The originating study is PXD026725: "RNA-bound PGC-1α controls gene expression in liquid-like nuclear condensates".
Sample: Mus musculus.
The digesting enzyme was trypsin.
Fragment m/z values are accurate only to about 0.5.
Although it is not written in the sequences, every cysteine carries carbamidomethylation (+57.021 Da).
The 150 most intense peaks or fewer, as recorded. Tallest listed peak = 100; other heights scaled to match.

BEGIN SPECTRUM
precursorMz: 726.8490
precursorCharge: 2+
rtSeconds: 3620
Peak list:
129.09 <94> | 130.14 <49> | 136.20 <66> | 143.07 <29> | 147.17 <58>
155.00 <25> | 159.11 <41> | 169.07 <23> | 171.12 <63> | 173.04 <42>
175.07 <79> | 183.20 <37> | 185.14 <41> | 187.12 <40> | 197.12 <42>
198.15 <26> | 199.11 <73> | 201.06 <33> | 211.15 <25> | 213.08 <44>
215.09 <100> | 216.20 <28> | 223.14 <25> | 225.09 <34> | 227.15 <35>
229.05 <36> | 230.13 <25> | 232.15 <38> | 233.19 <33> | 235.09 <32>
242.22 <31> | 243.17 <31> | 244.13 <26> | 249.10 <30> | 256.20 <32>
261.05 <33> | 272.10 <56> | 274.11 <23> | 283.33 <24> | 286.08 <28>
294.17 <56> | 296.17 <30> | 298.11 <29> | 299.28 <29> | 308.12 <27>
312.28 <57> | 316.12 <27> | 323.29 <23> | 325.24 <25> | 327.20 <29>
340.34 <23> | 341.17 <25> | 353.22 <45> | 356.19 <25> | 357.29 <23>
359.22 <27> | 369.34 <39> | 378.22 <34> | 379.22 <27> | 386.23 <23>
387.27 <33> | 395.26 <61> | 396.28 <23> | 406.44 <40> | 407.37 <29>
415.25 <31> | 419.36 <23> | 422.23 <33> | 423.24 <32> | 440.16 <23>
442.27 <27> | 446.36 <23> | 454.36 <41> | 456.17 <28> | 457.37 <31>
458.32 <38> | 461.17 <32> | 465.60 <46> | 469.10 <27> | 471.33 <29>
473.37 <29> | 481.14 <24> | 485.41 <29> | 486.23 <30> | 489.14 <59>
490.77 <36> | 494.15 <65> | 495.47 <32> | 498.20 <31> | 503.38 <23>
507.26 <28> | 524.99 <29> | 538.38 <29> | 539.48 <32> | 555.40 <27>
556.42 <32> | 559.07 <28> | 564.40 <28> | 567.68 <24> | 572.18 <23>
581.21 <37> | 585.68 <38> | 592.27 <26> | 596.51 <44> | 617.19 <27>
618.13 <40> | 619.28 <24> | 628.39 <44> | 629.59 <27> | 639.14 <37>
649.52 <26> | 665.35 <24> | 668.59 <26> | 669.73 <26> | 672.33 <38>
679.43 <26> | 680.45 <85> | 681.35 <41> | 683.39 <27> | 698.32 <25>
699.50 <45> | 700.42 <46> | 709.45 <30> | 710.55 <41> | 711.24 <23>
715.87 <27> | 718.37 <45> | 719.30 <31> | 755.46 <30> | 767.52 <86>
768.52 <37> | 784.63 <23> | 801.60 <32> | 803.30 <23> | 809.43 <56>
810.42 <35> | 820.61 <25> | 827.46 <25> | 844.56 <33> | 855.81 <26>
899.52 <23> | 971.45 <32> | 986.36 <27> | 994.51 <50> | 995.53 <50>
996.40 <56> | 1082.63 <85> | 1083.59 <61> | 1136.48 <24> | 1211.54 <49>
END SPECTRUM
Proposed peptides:
  ELQSWEWVYGR, probability 0.99
Chemical formula: C68H93N17O19
Precursor error: +0.1 ppm
Share of listed intensity explained: 18%
Source protein: Lipoyl amidotransferase LIPT1, mitochondrial (Lipt1, Q8VCM4)
Observed mass: 1451.683 Da
Order taken from the database: E1-L2, W7-V8
Ions assigned: imm Y at 136.20, imm W at 159.11, y1+ at 175.07, a2+ at 215.09, y2+ at 232.15, b2+ at 243.17, b3-H2O+ at 353.22, y3+ at 395.26, y3+ isotope at 396.28, b4+ at 458.32, y5+ at 680.45, y5+ isotope at 681.35, b6-H2O+ at 755.46, y6+ at 809.43, y6+ isotope at 810.42, y7+ at 995.53, y8+ at 1082.63, y8+ isotope at 1083.59